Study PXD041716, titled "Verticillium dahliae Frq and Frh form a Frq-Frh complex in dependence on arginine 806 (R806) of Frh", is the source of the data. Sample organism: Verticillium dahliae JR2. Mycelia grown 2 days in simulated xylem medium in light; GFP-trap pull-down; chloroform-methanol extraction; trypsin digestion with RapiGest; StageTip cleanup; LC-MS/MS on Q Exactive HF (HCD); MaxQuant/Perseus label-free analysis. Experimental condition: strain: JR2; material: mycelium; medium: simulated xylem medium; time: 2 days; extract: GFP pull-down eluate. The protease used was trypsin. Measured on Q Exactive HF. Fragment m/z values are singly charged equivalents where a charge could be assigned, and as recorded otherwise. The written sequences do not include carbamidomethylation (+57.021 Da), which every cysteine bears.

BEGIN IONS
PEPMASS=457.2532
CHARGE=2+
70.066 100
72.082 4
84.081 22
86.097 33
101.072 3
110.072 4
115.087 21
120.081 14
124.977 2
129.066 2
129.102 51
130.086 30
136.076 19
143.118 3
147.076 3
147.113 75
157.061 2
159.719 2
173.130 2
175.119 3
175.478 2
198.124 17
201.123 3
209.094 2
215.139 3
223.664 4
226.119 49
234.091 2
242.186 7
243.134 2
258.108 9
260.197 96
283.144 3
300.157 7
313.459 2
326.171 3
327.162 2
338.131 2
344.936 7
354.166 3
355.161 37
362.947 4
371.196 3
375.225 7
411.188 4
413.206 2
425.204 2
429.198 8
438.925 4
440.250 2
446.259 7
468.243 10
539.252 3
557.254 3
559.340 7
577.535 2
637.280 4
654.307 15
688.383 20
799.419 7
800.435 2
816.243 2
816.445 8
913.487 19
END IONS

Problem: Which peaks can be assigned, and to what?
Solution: 147.113: y1, 260.197: y2, 375.225: y3, 446.259: y4, 559.340: y5, 688.383: y6, 816.445: y7, 226.119: b2, 355.161: b3, 468.243: b4, 654.307: b6, 129.102: y1-18, 130.086: y1-17, 242.186: y2-18, 799.419: y7-17, 209.094: b2-17, 338.131: b3-17, 637.280: b6-17, 198.124: a2, 327.162: a3, 440.250: a4, 215.139: int. EI-28, 243.134: int. EI, 258.108: int. QE, 300.157: int. IAD, 429.198: int. EIAD, 70.066: P immonium, 84.081: K-17 immonium, 86.097: L/I immonium, 101.072: Q immonium

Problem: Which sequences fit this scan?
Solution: PQEIADIK (confidence 99%)

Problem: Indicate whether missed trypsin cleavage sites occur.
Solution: No missed cleavages.

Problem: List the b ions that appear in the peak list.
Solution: b2, b3, b4 and b6.

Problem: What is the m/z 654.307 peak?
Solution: Ion b6 is the peak at m/z 654.307: the first 6 residues (PQEIAD), charge 1+.